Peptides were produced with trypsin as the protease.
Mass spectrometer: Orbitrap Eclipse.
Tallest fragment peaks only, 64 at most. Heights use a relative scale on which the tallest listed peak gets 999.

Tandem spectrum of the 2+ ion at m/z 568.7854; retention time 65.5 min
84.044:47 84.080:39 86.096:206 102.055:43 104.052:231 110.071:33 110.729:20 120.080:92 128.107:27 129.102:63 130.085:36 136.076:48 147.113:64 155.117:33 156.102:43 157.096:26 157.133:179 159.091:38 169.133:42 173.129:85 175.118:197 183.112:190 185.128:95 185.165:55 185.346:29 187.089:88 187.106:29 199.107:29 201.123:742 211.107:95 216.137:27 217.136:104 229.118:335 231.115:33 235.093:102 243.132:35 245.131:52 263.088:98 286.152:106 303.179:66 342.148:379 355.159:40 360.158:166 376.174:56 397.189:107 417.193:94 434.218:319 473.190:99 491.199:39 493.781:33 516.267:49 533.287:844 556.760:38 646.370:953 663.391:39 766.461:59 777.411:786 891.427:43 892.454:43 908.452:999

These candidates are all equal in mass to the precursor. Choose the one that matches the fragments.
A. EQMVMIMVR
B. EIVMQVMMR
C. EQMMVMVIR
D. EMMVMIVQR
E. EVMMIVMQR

Option E.

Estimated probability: 0.99
Peak assignments:
84.044	imm(E-H2O)
86.096	imm(L/I)
102.055	a_1
104.052	imm(M)
175.118	y_1
201.123	a_2
211.107	b_2-H2O
217.136	MI-CO internal
229.118	b_2
231.115	VM internal
235.093	MM-CO internal
245.131	MI internal
263.088	MM internal
286.152	y_2-NH3
303.179	y_2
342.148	b_3-H2O
360.158	b_3
376.174	MMI internal
417.193	y_3-NH3
434.218	y_3
473.190	b_4-H2O
491.199	b_4
533.287	y_4
646.370	y_5
777.411	y_6
891.427	y_7-NH3
908.452	y_7